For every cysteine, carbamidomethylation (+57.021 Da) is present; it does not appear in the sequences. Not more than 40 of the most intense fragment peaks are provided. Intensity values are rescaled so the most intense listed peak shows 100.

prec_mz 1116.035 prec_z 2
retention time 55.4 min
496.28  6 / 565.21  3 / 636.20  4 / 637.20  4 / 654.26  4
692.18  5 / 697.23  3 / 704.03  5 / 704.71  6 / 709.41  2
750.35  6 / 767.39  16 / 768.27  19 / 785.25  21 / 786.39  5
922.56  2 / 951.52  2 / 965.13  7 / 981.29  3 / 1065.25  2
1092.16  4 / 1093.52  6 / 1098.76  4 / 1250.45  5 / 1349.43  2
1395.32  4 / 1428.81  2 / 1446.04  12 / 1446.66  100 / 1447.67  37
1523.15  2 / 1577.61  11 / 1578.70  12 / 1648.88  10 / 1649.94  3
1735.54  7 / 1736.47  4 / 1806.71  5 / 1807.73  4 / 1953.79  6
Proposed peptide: ASM(ox)YNAMPVEGVEQLVAFMK 99%
Modified residues: oxidation on M3
Share of listed intensity explained: 84%
From protein: Phosphoserine aminotransferase (serC, A0A136WHW9)
Residues: 335-354
Organism: Anaerotignum neopropionicum
Precursor neutral mass: 2230.055 Da
Marked peaks:
496.28 → y4
565.21 → b5-H2O
636.20 → b6-H2O
637.20 → b6-NH3
654.26 → b6
767.39 → b7-H2O
768.27 → b7-NH3
785.25 → b7
786.39 → b7 13C
981.29 → b9
1092.16 → b10-H2O
1093.52 → b10-NH3
1250.45 → y11
1349.43 → y12
1395.32 → b13
1428.81 → y13-H2O
1446.66 → y13
1447.67 → y13 13C
1577.61 → y14
1578.70 → y14 13C
1648.88 → y15
1649.94 → y15 13C
1735.54 → b16
1736.47 → b16 13C
1806.71 → b17
1807.73 → b17 13C
1953.79 → b18

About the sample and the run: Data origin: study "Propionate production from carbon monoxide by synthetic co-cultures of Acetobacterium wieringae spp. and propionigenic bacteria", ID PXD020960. Organisms in this study: Acetobacterium wieringae and Anaerotignum neopropionicum DSM 3847. Peptides were generated by digestion with trypsin. Acquisition details: instrument LTQ Orbitrap, fragmentation CID. MS2 resolution: low (0.5 m/z tolerance).